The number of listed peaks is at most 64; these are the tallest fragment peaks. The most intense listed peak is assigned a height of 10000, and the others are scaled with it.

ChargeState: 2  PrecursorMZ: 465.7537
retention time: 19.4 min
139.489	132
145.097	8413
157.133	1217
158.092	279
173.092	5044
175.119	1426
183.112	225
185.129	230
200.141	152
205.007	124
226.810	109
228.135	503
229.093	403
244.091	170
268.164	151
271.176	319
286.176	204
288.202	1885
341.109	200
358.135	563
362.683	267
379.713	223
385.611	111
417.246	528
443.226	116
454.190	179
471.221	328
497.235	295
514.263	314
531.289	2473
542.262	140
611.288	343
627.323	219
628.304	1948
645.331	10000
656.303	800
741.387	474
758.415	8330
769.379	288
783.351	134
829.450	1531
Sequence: TAINNELR - very strong, 99%
Chemical formula: C38H67N13O14
Calculated monoisotopic mass: 929.4930 Da
Mass error: -0.2 ppm
Bond coverage: 7 of 7
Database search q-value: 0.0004
Protein: Peroxidase (OLEA9_A000398, A0A8S0QYF1)
Location: 47-54
Organism: Olea europaea
Order not fixed by the main ion series: none
Labelled peaks: a2+ = 145.097, internal AI-CO = 157.133, y1-NH3+ = 158.092, b2+ = 173.092, y1+ = 175.119, internal AI = 185.129, internal IN = 228.135, internal NN = 229.093, internal NE = 244.091, b3-H2O+ = 268.164, y2-NH3+ = 271.176, b3+ = 286.176, y2+ = 288.202, internal NNE = 358.135, y6++ = 379.713, y3+ = 417.246, internal INNE = 471.221, b5-NH3+ = 497.235, b5+ = 514.263, y4+ = 531.289, y5-H2O+ = 627.323, y5-NH3+ = 628.304, y5+ = 645.331, y6-NH3+ = 741.387, y6+ = 758.415, y7+ = 829.450

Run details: Material from Olea europaea subsp. europaea was analysed. The study develops a workflow to analyse proteins and metabolites secreted by olive embryogenic cultures into their liquid conditioned medium, to explore factors affecting somatic embryogenesis competence. Secreted proteins were concentrated by lyophilization, precipitated, and identified by LC-MS/MS, while metabolites were profiled by NMR against fresh control medium. Conditioned medium centrifuged, filtered (0.45/0.22 µm), lyophilized, TCA/acetone precipitated (or loaded directly), S-Trap trypsin digestion, C18 StageTip cleanup; nanoLC on 50 cm C18, 90 min gradient, Orbitrap Exploris 240 positive DDA top20 HCD. Sample conditions: strain: cultivar Galega vulgar, embryogenic line; material: conditioned culture medium (secretome). The peptides come from proteins digested with trypsin. Instrument of acquisition: Orbitrap Exploris 240.